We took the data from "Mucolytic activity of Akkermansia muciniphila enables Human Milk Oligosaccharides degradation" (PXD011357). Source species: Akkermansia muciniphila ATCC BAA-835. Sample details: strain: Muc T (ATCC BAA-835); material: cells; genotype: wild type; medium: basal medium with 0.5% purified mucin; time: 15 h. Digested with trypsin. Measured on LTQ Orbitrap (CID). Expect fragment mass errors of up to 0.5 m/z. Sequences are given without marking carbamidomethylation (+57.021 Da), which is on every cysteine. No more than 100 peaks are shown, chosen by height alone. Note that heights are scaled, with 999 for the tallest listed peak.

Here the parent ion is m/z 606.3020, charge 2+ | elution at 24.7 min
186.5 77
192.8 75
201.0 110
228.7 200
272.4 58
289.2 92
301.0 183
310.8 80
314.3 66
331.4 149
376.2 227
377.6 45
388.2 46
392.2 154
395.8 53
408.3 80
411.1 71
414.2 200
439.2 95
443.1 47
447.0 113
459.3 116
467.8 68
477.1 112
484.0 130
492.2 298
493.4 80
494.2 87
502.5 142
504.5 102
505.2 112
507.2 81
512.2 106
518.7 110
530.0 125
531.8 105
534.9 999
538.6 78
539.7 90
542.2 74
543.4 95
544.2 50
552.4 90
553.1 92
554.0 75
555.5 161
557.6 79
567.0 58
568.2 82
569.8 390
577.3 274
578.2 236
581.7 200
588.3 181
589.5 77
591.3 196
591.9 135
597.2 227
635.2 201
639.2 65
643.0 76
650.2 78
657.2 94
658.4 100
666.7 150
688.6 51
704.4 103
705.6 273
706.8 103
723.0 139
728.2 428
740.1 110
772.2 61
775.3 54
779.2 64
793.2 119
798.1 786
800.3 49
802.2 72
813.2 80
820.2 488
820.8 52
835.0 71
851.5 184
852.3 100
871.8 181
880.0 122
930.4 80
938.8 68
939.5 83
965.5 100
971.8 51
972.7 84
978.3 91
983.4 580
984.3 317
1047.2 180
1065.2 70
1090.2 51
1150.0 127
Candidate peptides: {"DLYDQYPVAK": "near certain, 99%"}
Mods: none
Molecular formula: C56H82N12O18
Theoretical neutral mass: 1210.5870 Da
Precursor error: +2.0 ppm
Matched intensity: 27%
Bond coverage: 5 of 9
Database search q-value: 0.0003
Protein's organism: Akkermansia muciniphila
Stretches of unproven order: D1-L2, P7-K10
Peak annotations: y4 414.2 | y5 577.3 | y5^2+ 289.2 | y7 820.2 | y8 983.4 | y8^2+ 492.2 | b3 392.2 | b4 507.2 | b5 635.2 | b6 798.1 | y7-18 802.2 | a2 or y2-17 201.0 | precursor-18^2+ 597.2 | y8 isotope 984.3